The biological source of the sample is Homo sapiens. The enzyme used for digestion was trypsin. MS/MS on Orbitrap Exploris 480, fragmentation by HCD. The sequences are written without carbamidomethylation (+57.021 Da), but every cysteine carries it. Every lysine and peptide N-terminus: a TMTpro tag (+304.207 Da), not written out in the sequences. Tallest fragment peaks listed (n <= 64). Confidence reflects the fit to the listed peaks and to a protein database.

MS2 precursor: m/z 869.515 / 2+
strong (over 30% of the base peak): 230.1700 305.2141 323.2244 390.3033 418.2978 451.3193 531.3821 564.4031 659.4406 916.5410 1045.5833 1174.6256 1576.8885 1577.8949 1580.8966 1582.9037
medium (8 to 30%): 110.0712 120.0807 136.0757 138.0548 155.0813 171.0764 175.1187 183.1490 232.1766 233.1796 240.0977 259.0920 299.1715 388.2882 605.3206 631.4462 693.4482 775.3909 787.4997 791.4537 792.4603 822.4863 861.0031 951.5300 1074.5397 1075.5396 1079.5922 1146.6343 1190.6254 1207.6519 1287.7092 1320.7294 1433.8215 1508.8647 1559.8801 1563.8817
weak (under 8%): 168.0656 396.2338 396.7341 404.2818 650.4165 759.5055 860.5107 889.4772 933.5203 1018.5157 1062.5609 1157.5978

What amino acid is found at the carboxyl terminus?
It is lysine (K).

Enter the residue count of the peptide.
A total of 9 residues.

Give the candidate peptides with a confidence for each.
LLQQEEEIK
Conf.: confident

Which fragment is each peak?
m/z 418.30: b1
m/z 451.32: y1
m/z 1174.63: b7
m/z 305.21: intact tag
m/z 659.44: b3
m/z 531.38: b2
m/z 390.30: a1
m/z 564.40: y2
m/z 1045.58: b6
m/z 916.54: b5
m/z 1287.71: b8
m/z 787.50: b4
m/z 1320.73: y8
m/z 1079.59: y6
m/z 822.49: y4
m/z 951.53: y5
m/z 693.45: y3
m/z 861.00: prec-NH3 2+
m/z 1190.63: y7-NH3
m/z 1207.65: y7
m/z 1146.63: a7
m/z 631.45: a3
m/z 259.09: int(EE)
m/z 933.52: y5-H2O
m/z 759.51: a4
m/z 860.51: prec-H2O 2+
m/z 1062.56: y6-NH3
m/z 1157.60: b7-NH3

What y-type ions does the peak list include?
y1, y2, y3, y4, y5, y6, y7 and y8.

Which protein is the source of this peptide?
Arginine--tRNA ligase, cytoplasmic (RARS1, P54136), residues 12 to 20.